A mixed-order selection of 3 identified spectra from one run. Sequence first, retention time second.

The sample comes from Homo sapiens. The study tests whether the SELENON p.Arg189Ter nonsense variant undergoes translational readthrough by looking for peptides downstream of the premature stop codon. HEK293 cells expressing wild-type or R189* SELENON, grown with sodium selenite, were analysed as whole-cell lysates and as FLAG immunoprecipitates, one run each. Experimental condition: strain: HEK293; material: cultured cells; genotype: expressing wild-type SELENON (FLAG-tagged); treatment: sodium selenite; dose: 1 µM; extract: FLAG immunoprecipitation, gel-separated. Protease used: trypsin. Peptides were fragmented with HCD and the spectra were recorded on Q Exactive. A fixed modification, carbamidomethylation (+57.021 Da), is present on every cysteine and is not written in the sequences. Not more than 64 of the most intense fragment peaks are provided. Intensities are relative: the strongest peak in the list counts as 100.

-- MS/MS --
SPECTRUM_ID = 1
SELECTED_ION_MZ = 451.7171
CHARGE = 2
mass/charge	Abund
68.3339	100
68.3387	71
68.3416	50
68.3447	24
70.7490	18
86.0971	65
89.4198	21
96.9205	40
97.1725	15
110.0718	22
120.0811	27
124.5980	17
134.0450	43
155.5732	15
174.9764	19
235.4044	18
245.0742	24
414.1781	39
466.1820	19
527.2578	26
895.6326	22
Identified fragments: 86.10 [imm(L/I)], 134.05 [y1], 414.18 [b3], 120.08 [imm(F)], 527.26 [b4], 245.07 [y2-H2O], 110.07 [imm(H)]
Peptide: FEHLLED
Confidence: 0.95
Other possibilities: none
Eluted at 21.8 min

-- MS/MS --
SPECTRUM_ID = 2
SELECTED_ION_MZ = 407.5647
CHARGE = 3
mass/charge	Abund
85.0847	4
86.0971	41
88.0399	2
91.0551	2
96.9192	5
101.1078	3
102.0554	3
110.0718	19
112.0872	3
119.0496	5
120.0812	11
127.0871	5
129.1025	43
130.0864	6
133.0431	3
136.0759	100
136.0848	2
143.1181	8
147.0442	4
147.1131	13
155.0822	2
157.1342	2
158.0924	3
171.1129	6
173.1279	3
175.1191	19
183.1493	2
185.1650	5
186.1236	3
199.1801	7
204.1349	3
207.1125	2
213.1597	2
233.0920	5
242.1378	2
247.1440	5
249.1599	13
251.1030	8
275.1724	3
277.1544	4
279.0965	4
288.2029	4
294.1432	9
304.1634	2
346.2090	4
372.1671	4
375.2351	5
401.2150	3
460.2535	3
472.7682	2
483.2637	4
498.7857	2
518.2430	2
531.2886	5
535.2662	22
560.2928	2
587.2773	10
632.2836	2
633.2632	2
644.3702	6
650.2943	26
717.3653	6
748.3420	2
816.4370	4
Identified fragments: 136.08 [imm(Y)], 129.10 [y1-H2O], 86.10 [imm(L/I)], 110.07 [imm(H)], 249.16 [YI-CO internal], 147.11 [y1], 143.12 [VA-CO internal], 130.09 [y1-NH3], 171.11 [VA internal], 717.37 [y7], 185.17 [IV-CO internal], 483.26 [y5], 346.21 [y4], 816.44 [y8], 277.15 [YI internal], 372.17 [AYH internal], 275.17 [y3], 101.11 [a1], 204.13 [y2], 186.12 [y2-H2O], 242.14 [y5++], 213.16 [IV internal]
Peptide: KYIVAYHAAGK
Confidence: 0.99
Other possibilities: none
Eluted at 16.2 min

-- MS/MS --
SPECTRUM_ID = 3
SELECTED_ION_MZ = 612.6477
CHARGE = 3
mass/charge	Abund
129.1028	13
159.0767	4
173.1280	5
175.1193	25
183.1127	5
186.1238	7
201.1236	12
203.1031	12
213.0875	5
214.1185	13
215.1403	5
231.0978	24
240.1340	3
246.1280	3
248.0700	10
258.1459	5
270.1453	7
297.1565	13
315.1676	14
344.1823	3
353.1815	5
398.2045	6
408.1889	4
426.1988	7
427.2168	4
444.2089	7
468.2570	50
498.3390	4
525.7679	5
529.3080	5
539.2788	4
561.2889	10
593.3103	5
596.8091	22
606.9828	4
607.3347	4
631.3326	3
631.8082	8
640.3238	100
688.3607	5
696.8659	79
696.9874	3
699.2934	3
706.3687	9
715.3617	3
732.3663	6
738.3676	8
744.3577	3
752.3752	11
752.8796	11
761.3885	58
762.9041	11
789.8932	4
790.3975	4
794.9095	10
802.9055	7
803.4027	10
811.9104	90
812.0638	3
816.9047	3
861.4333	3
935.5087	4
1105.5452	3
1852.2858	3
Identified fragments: 640.32 [y11++], 811.91 [y14++], 696.87 [y12++], 761.39 [y13++], 468.26 [y7++], 175.12 [y1], 231.10 [TE internal], 596.81 [y10++], 315.17 [b4], 214.12 [b3], 297.16 [b4-H2O], 201.12 [VT internal], 203.10 [TE-CO internal], 752.88 [y13-NH3++], 752.38 [y13-H2O++], 561.29 [y9++], 803.40 [y14-NH3++], 631.81 [y11-NH3++], 802.91 [y14-H2O++], 444.21 [b5], 426.20 [b5-H2O], 186.12 [a3], 525.77 [y8++], 213.09 [TE-H2O internal], 183.11 [VT-H2O internal], 258.15 [GVT internal], 173.13 [VT-CO internal], 935.51 [y7], 607.33 [y4], 539.28 [b6-H2O], 159.08 [SA internal], 744.36 [b15-H2O++], 240.13 [GVT-H2O internal], 715.36 [b8], 344.18 [TEI internal]
Peptide: GGVTEISAADKAEEFRR
Confidence: 0.99
Other possibilities: none
Eluted at 19.8 min